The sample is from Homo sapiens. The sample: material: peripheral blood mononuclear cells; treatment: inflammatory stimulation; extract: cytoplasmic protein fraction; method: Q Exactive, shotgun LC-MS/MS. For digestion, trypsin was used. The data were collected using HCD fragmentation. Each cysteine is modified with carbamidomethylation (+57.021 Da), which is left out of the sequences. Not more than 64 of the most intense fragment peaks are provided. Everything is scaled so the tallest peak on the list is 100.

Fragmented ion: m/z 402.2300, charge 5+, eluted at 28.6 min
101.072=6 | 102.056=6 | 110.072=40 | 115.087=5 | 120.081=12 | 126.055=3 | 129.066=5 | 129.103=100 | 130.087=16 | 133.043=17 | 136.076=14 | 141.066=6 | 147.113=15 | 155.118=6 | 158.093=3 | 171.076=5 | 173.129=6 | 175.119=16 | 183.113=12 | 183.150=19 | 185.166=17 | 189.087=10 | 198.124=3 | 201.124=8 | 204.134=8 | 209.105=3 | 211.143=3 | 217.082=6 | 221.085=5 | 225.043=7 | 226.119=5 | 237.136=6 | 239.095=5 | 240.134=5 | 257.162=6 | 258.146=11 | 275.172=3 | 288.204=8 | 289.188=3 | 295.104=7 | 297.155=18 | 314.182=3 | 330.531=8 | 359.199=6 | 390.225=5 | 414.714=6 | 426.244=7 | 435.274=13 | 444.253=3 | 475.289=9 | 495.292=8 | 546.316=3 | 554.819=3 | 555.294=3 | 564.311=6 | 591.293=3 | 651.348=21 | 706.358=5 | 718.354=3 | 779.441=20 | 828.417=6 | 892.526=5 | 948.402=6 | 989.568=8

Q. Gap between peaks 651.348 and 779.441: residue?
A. The residue mass of lysine (K) is 128.095, which matches the gap of 128.093.

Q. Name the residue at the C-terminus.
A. Arginine, written R.

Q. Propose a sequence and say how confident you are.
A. KANPQDKVHPIKSEFIR
Probability: 0.99

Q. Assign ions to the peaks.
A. immonium H = 110.07 | y5 = 651.35 | y6 = 779.44 | b3-NH3 = 297.16 | y1 = 175.12 | y3 = 435.27 | immonium F = 120.08 | b2-NH3 = 183.11 | y2 = 288.20 | y8++ = 495.29 | y8+++ = 330.53 | y4 = 564.31 | immonium E = 102.06 | immonium Q = 101.07 | y7 = 892.53 | y6++ = 390.23 | y1-NH3 = 158.09 | b3 = 314.18 | y9-H2O++ = 554.82
Probably co-isolated: LVSEKVDDYEHAAK (4+, m/z 401.70): y1 = 147.11 | y3 = 289.19 | y4 = 426.24 | y6 = 718.35 | y8 = 948.40